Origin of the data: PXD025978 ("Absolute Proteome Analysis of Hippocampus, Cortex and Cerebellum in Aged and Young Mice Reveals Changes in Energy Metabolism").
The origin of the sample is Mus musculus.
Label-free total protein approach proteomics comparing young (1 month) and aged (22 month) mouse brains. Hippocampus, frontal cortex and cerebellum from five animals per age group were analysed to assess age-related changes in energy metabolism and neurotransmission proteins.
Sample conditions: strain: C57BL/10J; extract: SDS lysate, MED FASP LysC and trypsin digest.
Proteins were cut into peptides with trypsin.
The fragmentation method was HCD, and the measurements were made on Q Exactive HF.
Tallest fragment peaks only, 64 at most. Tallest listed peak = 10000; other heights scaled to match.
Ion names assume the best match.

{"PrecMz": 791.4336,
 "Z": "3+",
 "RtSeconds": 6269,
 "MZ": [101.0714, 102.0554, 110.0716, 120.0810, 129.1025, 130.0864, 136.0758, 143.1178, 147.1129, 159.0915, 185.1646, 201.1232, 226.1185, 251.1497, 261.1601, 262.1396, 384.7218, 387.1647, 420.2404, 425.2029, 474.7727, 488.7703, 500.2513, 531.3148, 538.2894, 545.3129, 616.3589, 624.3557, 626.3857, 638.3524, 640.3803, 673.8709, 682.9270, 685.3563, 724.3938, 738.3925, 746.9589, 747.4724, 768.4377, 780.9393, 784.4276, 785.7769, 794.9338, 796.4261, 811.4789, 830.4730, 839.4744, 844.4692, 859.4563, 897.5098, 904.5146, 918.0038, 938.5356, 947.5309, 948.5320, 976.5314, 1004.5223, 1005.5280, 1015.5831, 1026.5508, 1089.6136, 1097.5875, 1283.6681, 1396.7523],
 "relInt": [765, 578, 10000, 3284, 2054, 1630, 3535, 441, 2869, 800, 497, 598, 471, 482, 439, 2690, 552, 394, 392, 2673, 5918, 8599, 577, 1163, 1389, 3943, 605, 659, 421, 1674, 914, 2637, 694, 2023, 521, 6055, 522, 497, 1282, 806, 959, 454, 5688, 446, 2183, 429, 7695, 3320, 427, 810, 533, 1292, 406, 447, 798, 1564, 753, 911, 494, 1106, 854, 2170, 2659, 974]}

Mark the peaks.
imm H (110.0716) | b_9(2+) (488.7703) | b_8 (839.4744) | b_13(2+) (738.3925) | b_14(2+) (794.9338) | b_10(2+) (545.3129) | imm Y (136.0758) | b_15(2+) (844.4692) | imm F (120.0810) | y_1 (147.1129) | y_2 (262.1396) | y_3 (425.2029) | y_10 (1283.6681) | b_12(2+) (673.8709) | a_8 (811.4789) | y_9 (1097.5875) | y_1-H2O (129.1025) | y_5 (685.3563) | b_11(2+) (638.3524) | y_1-NH3 (130.0864) | b_9 (976.5314) | y_4 (538.2894) | b_16(2+) (918.0038) | b_7 (768.4377) | y_8 (1026.5508) | y_11 (1396.7523) | y_6 (784.4276) | b_6 (640.3803) | b_10 (1089.6136) | y_7 (897.5098) | imm W (159.0915) | a_9 (948.5320) | imm Q (101.0714) | imm E (102.0554) | internal LWAE (500.2513) | b_7(2+) (384.7218) | a_2 (185.1646) | internal HL (251.1497) | internal FL (261.1601) | internal WAE (387.1647) | b_8(2+) (420.2404)

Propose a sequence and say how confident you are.
VLRAAEQAHLWAELVFLYDK (confidence 0.99)

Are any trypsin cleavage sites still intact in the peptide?
The missed-cleavage count is 1, with no cut after R3.

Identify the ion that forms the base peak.
That peak, m/z 110.0716, is imm H: the immonium ion of histidine.

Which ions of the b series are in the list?
b6, b7, b8, b9, b10, b11, b12, b13, b14, b15 and b16.

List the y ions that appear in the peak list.
y1, y2, y3, y4, y5, y6, y7, y8, y9, y10 and y11.